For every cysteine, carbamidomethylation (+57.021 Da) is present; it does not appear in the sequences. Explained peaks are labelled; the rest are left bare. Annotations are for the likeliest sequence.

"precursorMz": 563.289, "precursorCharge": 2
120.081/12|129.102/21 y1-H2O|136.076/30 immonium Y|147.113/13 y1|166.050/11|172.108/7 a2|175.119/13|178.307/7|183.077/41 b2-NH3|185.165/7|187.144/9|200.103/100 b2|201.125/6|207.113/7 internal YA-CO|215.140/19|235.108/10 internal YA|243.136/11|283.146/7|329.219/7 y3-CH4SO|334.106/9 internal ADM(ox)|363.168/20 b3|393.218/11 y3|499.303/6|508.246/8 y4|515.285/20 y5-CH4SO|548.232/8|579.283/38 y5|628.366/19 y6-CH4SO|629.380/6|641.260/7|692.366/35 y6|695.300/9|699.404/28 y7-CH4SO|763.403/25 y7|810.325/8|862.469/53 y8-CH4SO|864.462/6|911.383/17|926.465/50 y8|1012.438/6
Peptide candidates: {"AQYAIADM(ox)VK": "99%"}
Mods: oxidation on M8
Molecular formula: C49H80N12O16S
Intensity explained: 76%
Bond coverage: 7 of 9
Measured neutral mass: 1124.563 Da

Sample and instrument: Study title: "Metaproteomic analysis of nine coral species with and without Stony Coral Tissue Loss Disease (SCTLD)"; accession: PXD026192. Metaproteomic survey of the coral holobiont in nine reef-building coral species sampled as apparently healthy colonies or colonies with Stony Coral Tissue Loss Disease (SCTLD), to find molecular traits of disease progression shared across species. The runs here cover six species. Sample details: organism: Colpophyllia natans; material: coral nubbin (tissue with skeleton). Proteins were digested with trypsin. Source instrument: Orbitrap Fusion Lumos.